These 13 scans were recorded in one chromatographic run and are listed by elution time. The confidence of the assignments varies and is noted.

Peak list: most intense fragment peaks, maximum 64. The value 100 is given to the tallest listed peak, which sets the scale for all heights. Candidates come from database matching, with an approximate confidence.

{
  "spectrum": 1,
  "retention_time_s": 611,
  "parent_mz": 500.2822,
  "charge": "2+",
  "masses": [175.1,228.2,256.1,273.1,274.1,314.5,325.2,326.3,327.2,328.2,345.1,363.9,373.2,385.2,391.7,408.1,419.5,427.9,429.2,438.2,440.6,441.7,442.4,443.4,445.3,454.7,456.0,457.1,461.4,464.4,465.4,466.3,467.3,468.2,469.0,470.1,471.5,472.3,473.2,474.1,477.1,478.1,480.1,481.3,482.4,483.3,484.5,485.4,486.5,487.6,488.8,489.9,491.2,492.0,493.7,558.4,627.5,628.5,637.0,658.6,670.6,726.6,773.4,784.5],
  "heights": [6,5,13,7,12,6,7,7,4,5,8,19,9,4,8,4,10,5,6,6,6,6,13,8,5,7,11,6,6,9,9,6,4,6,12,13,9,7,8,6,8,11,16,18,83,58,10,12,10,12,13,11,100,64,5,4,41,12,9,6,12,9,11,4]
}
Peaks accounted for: 175.1 y1 +R | 442.4 y4 +PVA | 627.5 y6 +KG | 726.6 y7 +V | 363.9 y7++ | 274.1 b3 +GSE | 373.2 b4 +V | 558.4 b6 +KG | 228.2 y2-H2O | 256.1 b3-H2O | 345.1 y3 or a4 | 491.2 precursor-H2O++ | 628.5 y6 isotope
Putative IDs:
- GSEVKGPVAR | highly likely
PTMs: none
Precursor error: -1.0 ppm
Explained intensity: 30%

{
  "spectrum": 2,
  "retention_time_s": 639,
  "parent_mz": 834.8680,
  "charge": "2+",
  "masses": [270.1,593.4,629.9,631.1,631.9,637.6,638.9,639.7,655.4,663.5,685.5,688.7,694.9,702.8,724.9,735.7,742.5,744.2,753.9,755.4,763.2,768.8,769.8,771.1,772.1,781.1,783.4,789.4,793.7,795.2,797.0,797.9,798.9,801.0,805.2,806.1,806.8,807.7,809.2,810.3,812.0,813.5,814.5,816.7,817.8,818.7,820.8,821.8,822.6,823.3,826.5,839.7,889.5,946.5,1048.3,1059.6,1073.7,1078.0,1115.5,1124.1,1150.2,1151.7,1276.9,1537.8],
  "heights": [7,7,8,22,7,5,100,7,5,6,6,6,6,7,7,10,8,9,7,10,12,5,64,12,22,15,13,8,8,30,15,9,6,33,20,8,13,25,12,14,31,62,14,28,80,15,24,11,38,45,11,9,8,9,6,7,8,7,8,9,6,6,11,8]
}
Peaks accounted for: none
Putative IDs: not identified

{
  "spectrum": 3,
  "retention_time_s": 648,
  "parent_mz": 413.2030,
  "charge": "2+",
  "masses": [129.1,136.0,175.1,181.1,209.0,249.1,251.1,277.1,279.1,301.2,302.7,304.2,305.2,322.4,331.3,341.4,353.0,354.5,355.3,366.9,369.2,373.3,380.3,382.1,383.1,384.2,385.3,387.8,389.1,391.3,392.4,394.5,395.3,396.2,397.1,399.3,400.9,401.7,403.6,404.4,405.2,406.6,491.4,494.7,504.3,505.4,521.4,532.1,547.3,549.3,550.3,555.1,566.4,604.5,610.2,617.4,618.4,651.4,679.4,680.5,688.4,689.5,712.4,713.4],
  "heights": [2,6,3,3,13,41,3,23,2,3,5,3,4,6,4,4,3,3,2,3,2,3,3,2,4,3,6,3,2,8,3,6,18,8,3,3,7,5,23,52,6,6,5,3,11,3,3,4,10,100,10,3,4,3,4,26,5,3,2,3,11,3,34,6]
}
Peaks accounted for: 305.2 y3 +ASK | 549.3 y5 +ED | 712.4 y6 +Y | 277.1 b2 +IY | 521.4 b4 +ED | 679.4 b6 +AS | 249.1 a2 | 404.4 precursor-H2O++ | 550.3 y5 isotope | 713.4 y6 isotope
Putative IDs:
- IYEDASK | about even

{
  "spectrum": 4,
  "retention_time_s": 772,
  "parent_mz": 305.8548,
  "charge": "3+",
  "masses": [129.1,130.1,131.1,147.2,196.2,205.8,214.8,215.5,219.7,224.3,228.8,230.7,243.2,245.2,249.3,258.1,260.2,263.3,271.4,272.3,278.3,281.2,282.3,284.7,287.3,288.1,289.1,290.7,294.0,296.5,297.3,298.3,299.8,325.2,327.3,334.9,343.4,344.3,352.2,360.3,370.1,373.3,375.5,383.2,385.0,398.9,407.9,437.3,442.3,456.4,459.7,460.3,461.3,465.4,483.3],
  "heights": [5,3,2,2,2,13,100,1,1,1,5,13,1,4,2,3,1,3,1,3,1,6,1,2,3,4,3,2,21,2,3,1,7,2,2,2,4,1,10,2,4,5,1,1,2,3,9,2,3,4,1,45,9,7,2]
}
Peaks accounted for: none
Putative IDs: no confident match

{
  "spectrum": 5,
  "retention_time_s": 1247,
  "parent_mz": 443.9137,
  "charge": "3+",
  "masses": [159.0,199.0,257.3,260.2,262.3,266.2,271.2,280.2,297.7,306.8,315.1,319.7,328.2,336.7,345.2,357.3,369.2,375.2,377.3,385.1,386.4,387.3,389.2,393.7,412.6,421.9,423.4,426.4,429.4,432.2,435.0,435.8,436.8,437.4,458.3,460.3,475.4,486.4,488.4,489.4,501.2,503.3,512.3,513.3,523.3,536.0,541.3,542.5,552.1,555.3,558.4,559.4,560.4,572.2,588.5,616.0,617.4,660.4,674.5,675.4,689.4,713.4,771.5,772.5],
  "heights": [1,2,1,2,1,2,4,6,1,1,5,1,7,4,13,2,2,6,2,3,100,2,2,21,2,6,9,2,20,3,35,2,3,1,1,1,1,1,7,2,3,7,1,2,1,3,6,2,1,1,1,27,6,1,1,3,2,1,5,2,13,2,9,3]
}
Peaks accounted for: 375.2 y3 +LDK | 488.4 y4 +L | 559.4 y5 +A | 336.7 y6++ +I | 771.5 b7 | 386.4 b7++ | 421.9 b8++ +A | 541.3 y5-H2O | 489.4 y4 isotope | 542.5 y5-H2O isotope | 560.4 y5 isotope | 772.5 b7 isotope
Putative IDs:
- KDIDEGIALLDK | highly likely
PTMs: none
Precursor error: +0.4 ppm
Explained intensity: 45%

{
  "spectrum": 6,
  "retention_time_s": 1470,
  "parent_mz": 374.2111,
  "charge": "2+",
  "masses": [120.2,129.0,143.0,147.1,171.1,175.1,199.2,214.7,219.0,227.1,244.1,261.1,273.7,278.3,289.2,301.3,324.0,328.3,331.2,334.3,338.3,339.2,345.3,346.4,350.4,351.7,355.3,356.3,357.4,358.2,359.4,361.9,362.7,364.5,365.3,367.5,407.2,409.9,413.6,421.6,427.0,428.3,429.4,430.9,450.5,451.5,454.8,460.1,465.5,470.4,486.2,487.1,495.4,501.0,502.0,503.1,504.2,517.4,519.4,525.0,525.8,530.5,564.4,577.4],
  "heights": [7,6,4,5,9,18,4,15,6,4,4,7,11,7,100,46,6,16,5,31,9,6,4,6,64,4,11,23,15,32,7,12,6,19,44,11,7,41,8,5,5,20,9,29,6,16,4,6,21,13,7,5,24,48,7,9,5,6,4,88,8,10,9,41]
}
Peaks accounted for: none
Putative IDs: not identified

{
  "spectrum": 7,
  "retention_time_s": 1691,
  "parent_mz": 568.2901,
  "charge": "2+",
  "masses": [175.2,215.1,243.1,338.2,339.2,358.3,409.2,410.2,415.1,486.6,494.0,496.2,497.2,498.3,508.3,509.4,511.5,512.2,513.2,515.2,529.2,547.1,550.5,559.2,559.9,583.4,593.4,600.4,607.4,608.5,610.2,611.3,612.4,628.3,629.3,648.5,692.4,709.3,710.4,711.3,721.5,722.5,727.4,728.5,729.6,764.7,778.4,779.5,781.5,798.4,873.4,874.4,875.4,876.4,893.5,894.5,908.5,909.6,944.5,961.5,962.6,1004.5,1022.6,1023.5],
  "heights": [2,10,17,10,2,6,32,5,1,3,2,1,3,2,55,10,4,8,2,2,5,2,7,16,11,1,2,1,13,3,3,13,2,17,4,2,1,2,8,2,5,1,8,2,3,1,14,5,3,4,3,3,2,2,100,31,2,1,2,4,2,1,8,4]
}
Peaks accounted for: none
Putative IDs: no confident match

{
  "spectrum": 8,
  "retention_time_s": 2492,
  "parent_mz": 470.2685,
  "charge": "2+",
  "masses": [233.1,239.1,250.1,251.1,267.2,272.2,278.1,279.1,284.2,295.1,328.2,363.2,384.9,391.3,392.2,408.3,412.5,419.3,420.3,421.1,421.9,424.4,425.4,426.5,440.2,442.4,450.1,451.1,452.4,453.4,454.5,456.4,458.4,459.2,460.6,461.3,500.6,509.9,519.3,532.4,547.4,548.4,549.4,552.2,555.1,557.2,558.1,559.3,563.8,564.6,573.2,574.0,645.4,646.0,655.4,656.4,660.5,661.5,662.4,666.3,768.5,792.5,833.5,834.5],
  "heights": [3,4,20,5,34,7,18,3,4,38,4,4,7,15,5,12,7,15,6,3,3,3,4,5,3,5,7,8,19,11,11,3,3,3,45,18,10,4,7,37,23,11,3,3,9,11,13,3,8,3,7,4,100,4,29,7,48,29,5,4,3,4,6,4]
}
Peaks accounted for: none
Putative IDs: unknown

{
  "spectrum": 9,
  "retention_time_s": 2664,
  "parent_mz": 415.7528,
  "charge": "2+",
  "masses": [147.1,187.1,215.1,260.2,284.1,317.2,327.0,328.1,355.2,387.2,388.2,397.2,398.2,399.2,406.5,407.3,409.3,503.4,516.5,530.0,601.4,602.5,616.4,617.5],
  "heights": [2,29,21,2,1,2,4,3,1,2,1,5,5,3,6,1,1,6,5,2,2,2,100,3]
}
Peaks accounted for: 147.1 y1 +K | 503.4 y4 +DIK | 328.1 b3 +EVV
Putative IDs:
- EVVDIKK | more likely than not

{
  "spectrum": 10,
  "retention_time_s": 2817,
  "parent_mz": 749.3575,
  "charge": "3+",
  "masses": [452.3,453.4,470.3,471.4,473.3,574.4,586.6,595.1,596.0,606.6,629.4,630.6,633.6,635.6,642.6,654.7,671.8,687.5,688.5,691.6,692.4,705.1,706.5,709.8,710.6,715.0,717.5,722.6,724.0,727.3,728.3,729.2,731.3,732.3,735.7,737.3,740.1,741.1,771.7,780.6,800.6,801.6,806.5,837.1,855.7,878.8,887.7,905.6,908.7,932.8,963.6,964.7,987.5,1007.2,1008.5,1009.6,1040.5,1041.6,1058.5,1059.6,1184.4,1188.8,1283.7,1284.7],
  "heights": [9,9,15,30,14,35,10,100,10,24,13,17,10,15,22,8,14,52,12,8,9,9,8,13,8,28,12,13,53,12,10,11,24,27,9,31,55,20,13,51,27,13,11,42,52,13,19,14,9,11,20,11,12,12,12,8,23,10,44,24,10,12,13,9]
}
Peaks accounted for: 473.3 y5 | 574.4 y6 +T | 687.5 y7 +L | 800.6 y8 +L | 963.6 y9 +Y | 1188.8 y11 +PQ | 595.1 y11++ | 630.6 y12++ +A | 908.7 y16++ | 987.5 b8 | 1058.5 b9 +A | 1283.7 b11 +PQ | 642.6 b11++ | 724.0 b12++ +Y | 780.6 b13++ +L | 837.1 b14++ +L | 887.7 b15++ +T | 715.0 b12-H2O++ | 688.5 y7 isotope | 801.6 y8 isotope | 964.7 y9 isotope | 1059.6 b9 isotope | 1284.7 b11 isotope
Putative IDs:
- EGEDQHQYAPQYLLTPTGAK | highly likely
PTMs: none
Precursor error: -6.4 ppm
Explained intensity: 50%

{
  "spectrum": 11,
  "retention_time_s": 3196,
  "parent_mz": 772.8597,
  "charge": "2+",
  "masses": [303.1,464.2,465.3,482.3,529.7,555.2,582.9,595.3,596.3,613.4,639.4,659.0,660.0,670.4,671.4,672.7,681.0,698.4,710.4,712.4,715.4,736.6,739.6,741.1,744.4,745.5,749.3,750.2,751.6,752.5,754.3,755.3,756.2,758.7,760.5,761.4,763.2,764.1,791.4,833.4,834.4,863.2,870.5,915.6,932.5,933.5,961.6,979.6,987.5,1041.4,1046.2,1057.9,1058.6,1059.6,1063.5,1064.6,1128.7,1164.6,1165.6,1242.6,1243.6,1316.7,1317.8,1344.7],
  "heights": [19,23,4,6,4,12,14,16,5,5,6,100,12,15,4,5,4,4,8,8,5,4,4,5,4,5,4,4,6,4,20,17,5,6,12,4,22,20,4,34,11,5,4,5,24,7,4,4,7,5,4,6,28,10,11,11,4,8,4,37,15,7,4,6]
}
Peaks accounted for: 303.1 y2 +QR | 555.2 y4 +HD | 670.4 y5 +D | 833.4 y6 +Y | 932.5 y7 +V | 1063.5 y8 +M | 1164.6 y9 +T | 582.9 y9++ | 639.4 y10++ +I | 482.3 b5 | 613.4 b6 +M | 712.4 b7 +V | 1242.6 b11 | 464.2 b5-H2O | 595.3 b6-H2O | 671.4 y5 isotope | 834.4 y6 isotope | 933.5 y7 isotope | 1165.6 y9 isotope | 1243.6 b11 isotope
Putative IDs:
- [Gln->pyro-Glu]-QGVITMVYDHDQR | almost certain
PTMs: cyclisation to pyroglutamate on the N-terminus
Precursor error: -2.6 ppm
Explained intensity: 40%

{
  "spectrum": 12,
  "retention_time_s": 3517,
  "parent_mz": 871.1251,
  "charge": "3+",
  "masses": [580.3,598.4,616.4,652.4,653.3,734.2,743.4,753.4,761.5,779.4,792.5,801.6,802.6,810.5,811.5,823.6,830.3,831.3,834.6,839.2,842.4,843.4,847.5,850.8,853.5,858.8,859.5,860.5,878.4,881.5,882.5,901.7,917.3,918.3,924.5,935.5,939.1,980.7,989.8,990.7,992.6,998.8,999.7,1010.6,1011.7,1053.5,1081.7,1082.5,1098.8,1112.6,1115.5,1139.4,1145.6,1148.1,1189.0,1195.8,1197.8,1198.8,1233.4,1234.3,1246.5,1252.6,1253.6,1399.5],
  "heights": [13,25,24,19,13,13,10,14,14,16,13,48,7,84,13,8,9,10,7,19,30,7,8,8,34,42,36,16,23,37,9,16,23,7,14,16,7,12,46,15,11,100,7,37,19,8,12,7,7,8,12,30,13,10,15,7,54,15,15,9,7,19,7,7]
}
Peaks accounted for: none
Putative IDs: no reliable match

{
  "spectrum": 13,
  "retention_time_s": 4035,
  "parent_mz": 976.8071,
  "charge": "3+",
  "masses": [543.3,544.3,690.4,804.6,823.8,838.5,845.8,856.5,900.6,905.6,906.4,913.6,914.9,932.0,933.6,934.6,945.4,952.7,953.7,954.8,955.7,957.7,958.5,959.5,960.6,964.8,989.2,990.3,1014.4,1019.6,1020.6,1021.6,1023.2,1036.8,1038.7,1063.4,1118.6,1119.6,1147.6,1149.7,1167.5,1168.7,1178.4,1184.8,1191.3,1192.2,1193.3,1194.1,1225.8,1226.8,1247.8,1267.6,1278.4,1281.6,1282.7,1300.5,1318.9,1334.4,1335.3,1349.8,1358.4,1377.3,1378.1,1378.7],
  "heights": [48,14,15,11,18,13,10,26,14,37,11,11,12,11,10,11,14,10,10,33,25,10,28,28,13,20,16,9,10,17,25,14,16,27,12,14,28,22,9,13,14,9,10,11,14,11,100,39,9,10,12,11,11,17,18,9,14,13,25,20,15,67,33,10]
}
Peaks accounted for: none
Putative IDs: none found

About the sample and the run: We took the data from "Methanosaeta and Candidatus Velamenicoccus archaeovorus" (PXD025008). Recorded for this sample: run type: fraction series; organism: Methanosaeta and Candidatus Velamenicoccus archaeovorus (enrichment culture); material: cells; medium: methanogenic medium with limonene as carbon source; fraction: gel slice 10. The proteins were cleaved with trypsin. The spectra come from LTQ Orbitrap Velos, and fragmentation was by CID. Fragment tolerance: 0.5 m/z.